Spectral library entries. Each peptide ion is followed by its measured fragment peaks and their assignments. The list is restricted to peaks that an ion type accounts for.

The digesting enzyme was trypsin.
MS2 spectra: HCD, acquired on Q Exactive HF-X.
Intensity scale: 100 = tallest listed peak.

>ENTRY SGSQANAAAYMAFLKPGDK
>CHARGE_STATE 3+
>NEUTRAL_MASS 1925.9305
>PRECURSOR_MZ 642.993
101.073	44% Q immonium
104.054	44% M immonium
120.083	84% F immonium
129.104	61% y1-18
130.088	24% y1-17
136.077	95% Y immonium
145.063	50% b2
147.115	51% y1
186.090	31% int AN
216.101	40% int SQ
257.127	35% int ANA
328.164	29% int ANAA
416.219	100% y4
544.316	32% y5
656.353	31% y12^2
657.405	24% y6
784.410	38% y15^2
804.471	40% y7
875.514	58% y8
1006.555	39% y9
1169.611	27% y10
Est. probability: 99%

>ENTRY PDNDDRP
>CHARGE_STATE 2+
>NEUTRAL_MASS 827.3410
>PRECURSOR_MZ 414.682
116.072	9% y1
185.094	28% a2
213.089	30% b2
272.175	25% y2
366.156	13% y6^2
387.204	30% y3
442.165	13% b4
502.229	7% y4
616.276	58% y5
713.290	9% b6
714.273	13% y6-17
731.305	100% y6
Est. probability: 99%

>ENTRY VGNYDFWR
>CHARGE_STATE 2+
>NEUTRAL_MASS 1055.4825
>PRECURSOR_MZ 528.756
120.083	40% F immonium
129.104	75% a2
136.077	51% Y immonium
157.099	27% b2
175.121	38% y1
508.274	46% y3
623.301	48% y4
786.367	37% y5
900.411	33% y6
940.403	29% y7-17
957.429	100% y7
Est. probability: 99%